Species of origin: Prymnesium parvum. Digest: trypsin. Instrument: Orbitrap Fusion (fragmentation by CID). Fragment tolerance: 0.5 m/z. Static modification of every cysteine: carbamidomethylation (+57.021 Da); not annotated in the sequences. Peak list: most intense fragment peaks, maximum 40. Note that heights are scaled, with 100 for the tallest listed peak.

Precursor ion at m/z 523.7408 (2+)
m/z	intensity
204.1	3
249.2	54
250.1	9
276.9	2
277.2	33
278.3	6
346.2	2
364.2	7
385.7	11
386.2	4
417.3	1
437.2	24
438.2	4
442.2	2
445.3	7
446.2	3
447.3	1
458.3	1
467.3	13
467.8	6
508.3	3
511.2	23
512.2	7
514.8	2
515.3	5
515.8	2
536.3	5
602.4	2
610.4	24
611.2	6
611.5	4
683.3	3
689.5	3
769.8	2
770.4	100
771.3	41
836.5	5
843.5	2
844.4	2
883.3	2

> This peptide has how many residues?
Residues: 8.

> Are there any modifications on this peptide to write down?
No.

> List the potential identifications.
YLCVFCGK - 99%

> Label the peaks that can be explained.
* 204.1 = y2+
* 249.2 = a2+
* 277.2 = b2+
* 364.2 = y3+
* 385.7 = y6++
* 437.2 = b3+
* 438.2 = b3+ M+1
* 508.3 = a4+
* 511.2 = y4+
* 512.2 = y4+ M+1
* 514.8 = precursor-H2O++
* 536.3 = b4+
* 610.4 = y5+
* 611.2 = y5+ M+1
* 683.3 = b5+
* 770.4 = y6+
* 771.3 = y6+ M+1

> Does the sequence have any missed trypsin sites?
The peptide contains none.